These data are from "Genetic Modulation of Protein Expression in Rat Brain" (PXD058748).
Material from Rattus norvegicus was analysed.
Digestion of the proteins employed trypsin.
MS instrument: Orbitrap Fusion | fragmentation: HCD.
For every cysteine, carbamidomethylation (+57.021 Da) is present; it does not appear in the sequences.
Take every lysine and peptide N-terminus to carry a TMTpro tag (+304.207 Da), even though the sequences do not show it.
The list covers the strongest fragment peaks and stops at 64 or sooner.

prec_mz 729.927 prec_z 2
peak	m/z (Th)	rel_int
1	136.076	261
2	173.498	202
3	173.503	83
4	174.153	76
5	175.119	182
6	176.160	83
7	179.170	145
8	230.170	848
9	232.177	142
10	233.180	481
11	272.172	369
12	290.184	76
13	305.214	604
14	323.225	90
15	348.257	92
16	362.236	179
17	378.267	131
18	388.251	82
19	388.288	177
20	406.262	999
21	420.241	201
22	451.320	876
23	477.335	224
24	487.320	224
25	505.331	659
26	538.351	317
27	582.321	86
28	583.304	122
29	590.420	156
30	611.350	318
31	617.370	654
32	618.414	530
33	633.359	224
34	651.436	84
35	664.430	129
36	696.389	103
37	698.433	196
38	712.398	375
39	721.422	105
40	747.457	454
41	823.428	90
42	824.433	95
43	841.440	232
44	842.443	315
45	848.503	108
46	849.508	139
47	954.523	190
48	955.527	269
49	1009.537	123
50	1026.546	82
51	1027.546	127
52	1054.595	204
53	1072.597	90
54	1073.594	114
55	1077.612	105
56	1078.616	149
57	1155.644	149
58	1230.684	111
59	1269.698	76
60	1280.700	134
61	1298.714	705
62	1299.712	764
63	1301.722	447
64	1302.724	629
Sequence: TVIETCK (prob. 99%)
Modifications: only the fixed ones; Share of listed intensity explained: 37%; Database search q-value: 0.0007; Protein match: Sterol-4-alpha-carboxylate 3-dehydrogenase, decarboxylating (Nsdhl, Q5PPL3); Residues: 116-122; Taxon: Rattus norvegicus; Measured neutral mass: 1457.839 Da
Assigned peaks: b1 = 406.262 | y1 = 451.320 | b2 = 505.331 | intact tag = 305.214 | b3 = 618.414 | b4 = 747.457 | y3 = 712.398 | y2 = 611.350 | y4 = 841.440 | b2-H2O = 487.320 | a2 = 477.335 | y5 = 954.523 | a3 = 590.420 | a1 = 378.267 | b5 = 848.503 | y4-H2O M+1 = 824.433 | y4-H2O = 823.428